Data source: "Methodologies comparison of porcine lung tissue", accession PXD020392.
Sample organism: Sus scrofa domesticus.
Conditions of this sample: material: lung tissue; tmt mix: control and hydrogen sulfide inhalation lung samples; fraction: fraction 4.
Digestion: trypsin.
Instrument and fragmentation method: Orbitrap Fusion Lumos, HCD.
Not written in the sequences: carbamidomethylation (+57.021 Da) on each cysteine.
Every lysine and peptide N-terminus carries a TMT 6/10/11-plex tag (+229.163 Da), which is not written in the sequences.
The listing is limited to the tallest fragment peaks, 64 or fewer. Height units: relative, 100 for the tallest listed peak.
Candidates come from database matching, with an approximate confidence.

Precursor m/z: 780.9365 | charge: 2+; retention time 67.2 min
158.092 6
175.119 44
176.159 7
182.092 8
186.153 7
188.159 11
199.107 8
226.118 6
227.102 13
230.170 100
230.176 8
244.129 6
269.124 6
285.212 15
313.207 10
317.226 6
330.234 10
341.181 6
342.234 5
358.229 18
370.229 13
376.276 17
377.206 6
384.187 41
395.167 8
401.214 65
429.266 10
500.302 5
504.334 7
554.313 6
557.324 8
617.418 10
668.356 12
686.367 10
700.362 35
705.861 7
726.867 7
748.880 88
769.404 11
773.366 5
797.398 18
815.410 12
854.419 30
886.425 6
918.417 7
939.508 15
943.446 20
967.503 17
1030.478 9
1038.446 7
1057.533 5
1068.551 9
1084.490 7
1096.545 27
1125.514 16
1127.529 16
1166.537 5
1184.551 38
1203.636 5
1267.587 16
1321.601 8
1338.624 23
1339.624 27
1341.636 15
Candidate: QAQEEELQK (0.90)
PTMs: only the fixed ones
Elemental formula: C61[13C]8H115N15[15N]2O23
Backbone bonds with an ion: 8 of 8
Identified fragments:
ion	m/z
whole tag	230.170
a1	330.234
b1	358.229
y1	376.276
b2	429.266
y2	504.334
b3	557.324
y3	617.418
b4-18	668.356
b4	686.367
b5-18	797.398
b5	815.410
b7	1057.533
y8	1203.636
Looks chimeric with: M[Oxidation]GPSGGEGLEPER (2+), giving y1 175.119, y3 401.214, y6 700.362, y8 886.425, b8 918.417, y9 943.446, y10 1030.478, y11 1127.529, y12 1184.551